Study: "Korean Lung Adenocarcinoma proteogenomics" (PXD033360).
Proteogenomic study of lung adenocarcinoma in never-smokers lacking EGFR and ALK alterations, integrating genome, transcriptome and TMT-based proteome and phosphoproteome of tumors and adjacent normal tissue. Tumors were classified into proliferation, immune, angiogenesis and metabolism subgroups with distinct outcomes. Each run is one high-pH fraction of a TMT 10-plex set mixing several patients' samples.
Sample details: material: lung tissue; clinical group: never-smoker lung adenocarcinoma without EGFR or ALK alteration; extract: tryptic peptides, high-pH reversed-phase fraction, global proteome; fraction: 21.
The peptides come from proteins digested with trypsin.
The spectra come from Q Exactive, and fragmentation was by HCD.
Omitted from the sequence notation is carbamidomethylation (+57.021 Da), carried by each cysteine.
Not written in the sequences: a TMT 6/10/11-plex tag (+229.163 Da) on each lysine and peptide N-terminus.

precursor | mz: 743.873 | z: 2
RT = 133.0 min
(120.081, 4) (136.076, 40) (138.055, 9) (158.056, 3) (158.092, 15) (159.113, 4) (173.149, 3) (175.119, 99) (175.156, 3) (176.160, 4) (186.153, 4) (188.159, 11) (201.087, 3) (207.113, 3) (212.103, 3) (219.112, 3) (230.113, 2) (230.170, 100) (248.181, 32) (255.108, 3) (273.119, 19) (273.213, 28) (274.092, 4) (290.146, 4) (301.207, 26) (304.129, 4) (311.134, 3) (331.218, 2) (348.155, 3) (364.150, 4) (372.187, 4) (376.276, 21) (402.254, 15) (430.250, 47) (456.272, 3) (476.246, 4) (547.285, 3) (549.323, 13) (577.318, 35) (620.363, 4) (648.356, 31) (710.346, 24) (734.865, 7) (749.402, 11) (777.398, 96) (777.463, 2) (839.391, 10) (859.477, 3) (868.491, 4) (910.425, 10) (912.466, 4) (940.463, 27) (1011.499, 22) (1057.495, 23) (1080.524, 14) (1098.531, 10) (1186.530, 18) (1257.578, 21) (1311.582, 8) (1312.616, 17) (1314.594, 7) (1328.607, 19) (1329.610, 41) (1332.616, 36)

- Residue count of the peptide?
  The peptide is 11 residues long.

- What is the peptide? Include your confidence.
  AEFAEYASVDR - 0.99

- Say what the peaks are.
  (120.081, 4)[imm(F)] (136.076, 40)[imm(Y)] (138.055, 9)[n/a] (158.056, 3)[n/a] (158.092, 15)[y1-NH3+] (159.113, 4)[n/a] (173.149, 3)[n/a] (175.119, 99)[y1+] (175.156, 3)[n/a] (176.160, 4)[n/a] (186.153, 4)[n/a] (188.159, 11)[n/a] (201.087, 3)[AE internal] (207.113, 3)[n/a] (212.103, 3)[n/a] (219.112, 3)[FA internal] (230.113, 2)[n/a] (230.170, 100)[cleaved tag] (248.181, 32)[n/a] (255.108, 3)[n/a] (273.119, 19)[y2-NH3+] (273.213, 28)[a1+] (274.092, 4)[n/a] (290.146, 4)[y2+] (301.207, 26)[b1+] (304.129, 4)[n/a] (311.134, 3)[n/a] (331.218, 2)[n/a] (348.155, 3)[EFA internal] (364.150, 4)[AEY internal] (372.187, 4)[y3-NH3+] (376.276, 21)[n/a] (402.254, 15)[a2+] (430.250, 47)[b2+] (456.272, 3)[n/a] (476.246, 4)[y4+] (547.285, 3)[y5+] (549.323, 13)[a3+] (577.318, 35)[b3+] (620.363, 4)[a4+] (648.356, 31)[b4+] (710.346, 24)[y6+] (734.865, 7)[p-H2O++] (749.402, 11)[a5+] (777.398, 96)[b5+] (777.463, 2)[n/a] (839.391, 10)[y7+] (859.477, 3)[n/a] (868.491, 4)[n/a] (910.425, 10)[y8+] (912.466, 4)[a6+] (940.463, 27)[b6+] (1011.499, 22)[b7+] (1057.495, 23)[y9+] (1080.524, 14)[b8-H2O+] (1098.531, 10)[b8+] (1186.530, 18)[y10+] (1257.578, 21)[n/a] (1311.582, 8)[n/a] (1312.616, 17)[b10+] (1314.594, 7)[n/a] (1328.607, 19)[n/a] (1329.610, 41)[n/a] (1332.616, 36)[n/a]

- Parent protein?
  Phosphoprotein associated with glycosphingolipid-enriched microdomains 1 (PAG1, Q9NWQ8), residues 222 to 232.

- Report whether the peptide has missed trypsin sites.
  Missed cleavages: none.